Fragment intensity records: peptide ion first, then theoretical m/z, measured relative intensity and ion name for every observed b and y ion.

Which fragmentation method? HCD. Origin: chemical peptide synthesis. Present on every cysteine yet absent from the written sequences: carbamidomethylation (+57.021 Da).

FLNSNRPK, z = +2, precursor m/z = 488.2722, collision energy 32
147.113 | 21 (y1)
244.166 | 9 (y2)
261.160 | 18 (b2)
358.196 | 9 (y6^2)
375.203 | 2 (b3)
400.267 | 3 (y3)
414.738 | 10 (y7^2)
514.310 | 6 (y4)
601.342 | 28 (y5)
715.385 | 100 (y6)
732.379 | 3 (b6)
828.469 | 14 (y7)

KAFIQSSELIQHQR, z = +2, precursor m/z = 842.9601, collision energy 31
175.119 | 15 (y1)
200.139 | 9 (b2)
303.178 | 14 (y2)
347.208 | 23 (b3)
440.236 | 30 (y3)
460.292 | 26 (b4)
549.289 | 2 (y9^2)
568.295 | 42 (y4)
588.350 | 12 (b5)
613.318 | 9 (y10^2)
669.860 | 10 (y11^2)
675.382 | 6 (b6)
681.379 | 24 (y5)
743.394 | 34 (y12^2)
762.414 | 3 (b7)
778.913 | 20 (y13^2)
794.463 | 26 (y6)
891.457 | 7 (b8)
923.506 | 20 (y7)
1004.541 | 10 (b9)
1010.538 | 43 (y8)
1097.570 | 100 (y9)
1117.625 | 12 (b10)
1225.628 | 97 (y10)
1245.684 | 5 (b11)
1338.712 | 39 (y11)
1382.743 | 5 (b12)
1485.781 | 15 (y12)
1510.801 | 2 (b13)
1556.818 | 14 (y13)

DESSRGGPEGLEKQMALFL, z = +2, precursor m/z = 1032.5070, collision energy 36
132.102 | 1 (y1)
245.077 | 24 (b2)
279.170 | 40 (y2)
332.109 | 4 (b3)
392.254 | 2 (y3)
419.141 | 1 (b4)
486.704 | 8 (b10^2)
543.247 | 5 (b11^2)
575.242 | 32 (b5)
607.768 | 2 (b12^2)
632.263 | 12 (b6)
671.815 | 12 (b13^2)
689.285 | 31 (b7)
735.845 | 90 (b14^2)
786.338 | 7 (b8)
801.365 | 31 (b15^2)
836.883 | 25 (b16^2)
850.486 | 5 (y7)
893.425 | 13 (b17^2)
915.380 | 71 (b9)
966.960 | 5 (b18^2)
972.402 | 37 (b10)
974.993 | 3 (y18^2)
1085.486 | 59 (b11)
1214.528 | 100 (b12)
1342.623 | 22 (b13)
1470.682 | 2 (b14)

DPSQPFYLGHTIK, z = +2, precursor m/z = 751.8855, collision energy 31
147.113 | 7 (y1)
213.087 | 25 (b2)
260.197 | 3 (y2)
300.119 | 19 (b3)
361.245 | 5 (y3)
416.240 | 1 (y7^2)
428.178 | 18 (b4)
489.774 | 1 (y8^2)
498.303 | 8 (y4)
525.230 | 1 (b5)
538.300 | 11 (y9^2)
555.325 | 19 (y5)
602.330 | 1 (y10^2)
622.291 | 1 (b11^2)
645.846 | 1 (y11^2)
668.409 | 13 (y6)
672.299 | 1 (b6)
694.372 | 6 (y12^2)
831.472 | 13 (y7)
835.362 | 1 (b7)
948.446 | 1 (b8)
978.541 | 8 (y8)
1075.594 | 100 (y9)
1142.526 | 1 (b10)
1203.652 | 1 (y10)
1243.574 | 1 (b11)
1290.684 | 6 (y11)

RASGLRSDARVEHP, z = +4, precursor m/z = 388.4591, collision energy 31
116.071 | 95 (y1)
228.146 | 3 (b2)
253.130 | 2 (y2)
315.178 | 1 (b3)
321.196 | 9 (b6^2)
354.693 | 16 (y6^2)
357.532 | 25 (b10^3)
364.712 | 3 (b7^2)
372.199 | 13 (b4)
390.555 | 8 (b11^3)
422.225 | 94 (b8^2)
433.569 | 100 (b12^3)
455.723 | 1 (y8^2)
457.744 | 5 (b9^2)
465.576 | 2 (y13^3)
479.255 | 38 (b13^3)
585.329 | 1 (b11^2)
618.826 | 2 (y11^2)
649.850 | 12 (b12^2)
697.860 | 1 (y13^2)

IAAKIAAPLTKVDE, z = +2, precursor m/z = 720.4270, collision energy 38
148.060 | 12 (y1)
185.128 | 100 (b2)
256.166 | 44 (b3)
263.087 | 17 (y2)
362.156 | 4 (y3)
368.739 | 7 (b8^2)
384.261 | 68 (b4)
490.251 | 47 (y4)
497.345 | 62 (b5)
568.382 | 29 (b6)
591.298 | 39 (y5)
592.848 | 3 (y11^2)
639.419 | 41 (b7)
646.900 | 2 (b13^2)
704.383 | 4 (y6)
736.472 | 5 (b8)
801.435 | 57 (y7)
849.556 | 13 (b9)
872.472 | 18 (y8)
943.509 | 18 (y9)
950.603 | 11 (b10)
1056.594 | 13 (y10)
1184.688 | 3 (y11)
1255.726 | 2 (y12)

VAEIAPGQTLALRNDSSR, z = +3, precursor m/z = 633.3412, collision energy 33
171.113 | 21 (b2)
175.119 | 3 (y1)
262.151 | 1 (y2)
300.155 | 20 (b3)
349.183 | 13 (y3)
367.681 | 1 (y6^2)
413.239 | 3 (b4)
424.223 | 1 (y7^2)
459.741 | 1 (y8^2)
464.210 | 1 (y4)
484.277 | 1 (b5)
516.283 | 1 (y9^2)
566.807 | 2 (y10^2)
578.253 | 1 (y5)
630.836 | 2 (y11^2)
659.347 | 7 (y12^2)
707.873 | 100 (y13^2)
743.392 | 51 (y14^2)
799.934 | 23 (y15^2)
847.438 | 1 (y7)
864.455 | 18 (y16^2)
899.974 | 9 (y17^2)
918.475 | 1 (y8)
1031.559 | 1 (y9)
1132.607 | 1 (y10)
1317.687 | 1 (y12)

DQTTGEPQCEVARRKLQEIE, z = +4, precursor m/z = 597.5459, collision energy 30
148.060 | 59 (y1)
244.093 | 63 (b2)
261.145 | 10 (y2)
345.140 | 10 (b3)
585.977 | 76 (y14^3)
628.991 | 3 (y15^3)
647.999 | 10 (y16^3)
681.681 | 19 (y17^3)
685.891 | 6 (y11^2)
715.364 | 23 (y18^3)
747.374 | 3 (b19^3)
765.906 | 26 (y12^2)
829.936 | 11 (y13^2)
878.462 | 100 (y14^2)
942.983 | 9 (y15^2)
971.494 | 57 (y16^2)
999.495 | 3 (b17^2)
1022.018 | 8 (y17^2)

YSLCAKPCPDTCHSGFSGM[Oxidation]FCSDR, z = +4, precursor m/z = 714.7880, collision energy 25
175.119 | 18 (y1)
251.103 | 100 (b2)
269.108 | 5 (y4^2)
290.146 | 3 (y2)
342.642 | 20 (y5^2)
364.187 | 5 (b3)
377.178 | 30 (y3)
416.160 | 14 (y6^2)
444.671 | 5 (y7^2)
488.187 | 6 (y8^2)
490.720 | 5 (b8^2)
524.217 | 6 (b4)
530.888 | 2 (b13^3)
537.209 | 46 (y4)
559.899 | 3 (b14^3)
626.240 | 6 (y16^3)
633.748 | 6 (y11^2)
675.947 | 8 (b18^3)
684.277 | 57 (y5)
702.277 | 5 (y12^2)
711.934 | 17 (y18^3)
723.349 | 4 (b6)
724.958 | 9 (b19^3)
754.633 | 4 (y19^3)
778.312 | 26 (y20^3)
827.325 | 3 (b21^3)
831.312 | 6 (y6)
831.655 | 74 (y21^3)
832.816 | 8 (y14^2)
839.345 | 3 (b14^2)
869.350 | 96 (y22^3)
888.334 | 13 (y7)
890.330 | 6 (y15^2)
898.361 | 79 (y23^3)
938.856 | 21 (y16^2)
975.366 | 10 (y8)
980.433 | 4 (b8)
1013.416 | 15 (b18^2)
1067.398 | 22 (y18^2)
1086.934 | 10 (b19^2)
1160.468 | 4 (b20^2)
1179.456 | 9 (y10)
1266.488 | 7 (y11)

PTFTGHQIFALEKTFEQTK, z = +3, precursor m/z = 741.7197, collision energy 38
147.113 | 100 (y1)
199.108 | 57 (b2)
248.160 | 41 (y2)
376.219 | 17 (y3)
385.185 | 79 (b7^2)
441.727 | 33 (b8^2)
505.262 | 38 (y4)
562.303 | 18 (y9^2)
641.304 | 34 (b6)
652.330 | 36 (y5)
753.378 | 72 (y6)
769.363 | 43 (b7)
881.473 | 55 (y7)
882.447 | 22 (b8)
1010.515 | 36 (y8)
1029.515 | 15 (b9)
1100.552 | 22 (b10)
1194.636 | 19 (y10)
1341.705 | 16 (y11)

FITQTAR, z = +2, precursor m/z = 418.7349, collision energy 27
175.119 | 11 (y1)
261.160 | 13 (b2)
288.659 | 3 (y5^2)
347.204 | 7 (y3)
475.262 | 11 (y4)
576.310 | 100 (y5)
689.394 | 9 (y6)

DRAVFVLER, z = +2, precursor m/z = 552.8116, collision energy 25
175.119 | 12 (y1)
272.135 | 3 (b2)
304.162 | 1 (y2)
417.246 | 1 (y3)
417.248 | 1 (y7^2)
442.241 | 1 (b4)
495.298 | 100 (y8^2)
589.309 | 1 (b5)
663.382 | 4 (y5)
688.378 | 3 (b6)
762.451 | 2 (y6)
801.462 | 4 (b7)
833.488 | 7 (y7)
930.504 | 13 (b8)

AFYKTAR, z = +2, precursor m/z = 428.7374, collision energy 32
175.119 | 26 (y1)
219.113 | 19 (b2)
238.153 | 3 (y4^2)
246.156 | 9 (y2)
319.685 | 21 (y5^2)
347.204 | 35 (y3)
382.176 | 2 (b3)
393.219 | 21 (y6^2)
475.299 | 65 (y4)
638.362 | 100 (y5)
785.430 | 6 (y6)